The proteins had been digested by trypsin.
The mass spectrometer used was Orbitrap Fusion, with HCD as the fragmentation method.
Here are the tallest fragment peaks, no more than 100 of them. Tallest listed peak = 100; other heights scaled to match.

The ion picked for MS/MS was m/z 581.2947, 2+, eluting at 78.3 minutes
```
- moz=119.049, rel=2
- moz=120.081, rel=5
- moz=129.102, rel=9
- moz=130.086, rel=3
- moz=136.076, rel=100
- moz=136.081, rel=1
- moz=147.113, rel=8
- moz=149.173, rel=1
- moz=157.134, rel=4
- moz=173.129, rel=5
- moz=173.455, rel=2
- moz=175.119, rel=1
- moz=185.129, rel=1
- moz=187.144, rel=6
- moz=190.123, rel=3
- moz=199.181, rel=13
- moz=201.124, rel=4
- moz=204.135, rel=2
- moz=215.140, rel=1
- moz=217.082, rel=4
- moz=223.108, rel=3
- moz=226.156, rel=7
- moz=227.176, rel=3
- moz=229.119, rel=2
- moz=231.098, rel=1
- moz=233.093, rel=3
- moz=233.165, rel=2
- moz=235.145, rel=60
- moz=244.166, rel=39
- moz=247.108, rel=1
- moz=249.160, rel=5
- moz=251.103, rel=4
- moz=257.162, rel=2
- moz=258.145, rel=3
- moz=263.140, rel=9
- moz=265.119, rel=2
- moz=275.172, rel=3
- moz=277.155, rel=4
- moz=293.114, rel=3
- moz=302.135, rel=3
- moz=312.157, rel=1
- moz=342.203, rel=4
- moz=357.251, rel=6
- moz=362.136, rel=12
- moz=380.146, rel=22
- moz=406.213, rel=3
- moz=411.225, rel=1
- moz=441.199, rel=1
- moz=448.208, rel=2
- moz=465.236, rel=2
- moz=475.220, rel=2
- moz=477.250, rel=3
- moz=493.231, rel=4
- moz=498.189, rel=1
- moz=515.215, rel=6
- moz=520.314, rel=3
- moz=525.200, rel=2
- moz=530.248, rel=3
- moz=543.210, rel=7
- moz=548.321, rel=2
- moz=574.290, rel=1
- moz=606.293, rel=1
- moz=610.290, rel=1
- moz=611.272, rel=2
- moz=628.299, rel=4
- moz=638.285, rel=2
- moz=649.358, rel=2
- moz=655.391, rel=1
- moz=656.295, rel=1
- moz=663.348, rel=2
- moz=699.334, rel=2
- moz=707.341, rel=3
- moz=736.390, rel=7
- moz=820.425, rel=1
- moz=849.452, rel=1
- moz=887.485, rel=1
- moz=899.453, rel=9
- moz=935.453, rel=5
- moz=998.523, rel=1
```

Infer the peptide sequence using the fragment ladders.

Converting the precursor at m/z 581.2947 (2+) to neutral mass gives 1160.575 Da.

y series from the C-terminal end, starting value H2O + H+ (19.018):
y1 147.113: +128.095 = K
y2 244.166: +97.053 = P
y3 357.251: +113.085 = L/I
y4 520.314: +163.063 = Y
y5 649.358: +129.044 = E
y6 736.390: +87.032 = S
y7 899.453: +163.063 = Y
y8 998.523: +99.070 = V
Between the last y ion and the whole peptide (MH+): 163.06 = Y

The peptide assignment is YVYSEYLPK, for which the calculated mass is 1160.575 Da. Telling L from I takes more than these masses.

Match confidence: very strong
Assigned peaks: 129.10 -> y1-H2O, 130.09 -> y1-NH3, 136.08 -> immonium Y, 147.11 -> y1, 217.08 -> int. SE, 223.11 -> int. YS-CO, 226.16 -> y2-H2O, 233.09 -> int. YS-H2O, 235.15 -> a2, 244.17 -> y2, 249.16 -> int. YL-CO, 251.10 -> int. YS, 263.14 -> b2, 265.12 -> int. EY-CO, 277.16 -> int. YL, 293.11 -> int. EY, 357.25 -> y3, 362.14 -> int. YSE-H2O, 380.15 -> int. YSE, 493.23 -> int. SEYL, 520.31 -> y4, 543.21 -> int. YSEY, 649.36 -> y5, 736.39 -> y6, 899.45 -> y7, 998.52 -> y8
Probably mixed in: IIDITEAMQK, charge 2, m/z 581.31; its peaks: 227.18 -> b2, 275.17 -> y2, 342.20 -> b3, 406.21 -> y3, 477.25 -> y4, 606.29 -> y5, 707.34 -> y6, 820.43 -> y7, 935.45 -> y8